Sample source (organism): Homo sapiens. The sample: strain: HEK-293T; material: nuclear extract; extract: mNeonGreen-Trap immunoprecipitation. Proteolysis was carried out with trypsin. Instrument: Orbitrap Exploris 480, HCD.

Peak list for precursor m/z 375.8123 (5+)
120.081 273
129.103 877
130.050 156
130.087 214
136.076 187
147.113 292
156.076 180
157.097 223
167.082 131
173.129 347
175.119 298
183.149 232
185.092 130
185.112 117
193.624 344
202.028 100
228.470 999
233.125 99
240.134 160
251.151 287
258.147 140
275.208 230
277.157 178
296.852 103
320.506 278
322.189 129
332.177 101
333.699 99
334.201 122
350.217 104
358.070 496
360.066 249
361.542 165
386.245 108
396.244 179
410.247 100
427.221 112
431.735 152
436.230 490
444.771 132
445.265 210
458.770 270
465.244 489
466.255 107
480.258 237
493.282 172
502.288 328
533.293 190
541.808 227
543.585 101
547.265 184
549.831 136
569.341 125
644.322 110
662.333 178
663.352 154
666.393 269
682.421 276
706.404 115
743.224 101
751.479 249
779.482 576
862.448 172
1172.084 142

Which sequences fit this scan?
{"PLARDLLHPSLEEEKK": "near certain, 99%"}

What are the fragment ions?
129.103 -> y1-H2O | 130.087 -> y1-NH3 | 147.113 -> y1 | 183.149 -> a2 | 193.624 -> y3-H2O²⁺ | 258.147 -> y4-H2O²⁺ | 275.208 -> y2 | 277.157 -> b5²⁺ | 320.506 -> y8³⁺ | 333.699 -> b6²⁺ | 386.245 -> y3-H2O | 427.221 -> int PSLE | 431.735 -> y7²⁺ | 458.770 -> b8²⁺ | 480.258 -> y8²⁺ | 533.293 -> y4 | 541.808 -> b10-H2O²⁺ | 644.322 -> y5-H2O | 662.333 -> y5 | 663.352 -> b12-NH3²⁺ | 666.393 -> b6 | 751.479 -> a7 | 779.482 -> b7 | 862.448 -> y7

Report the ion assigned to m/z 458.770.
The m/z 458.770 peak is b8²⁺, meaning the first 8 residues (PLARDLLH), charge 2+.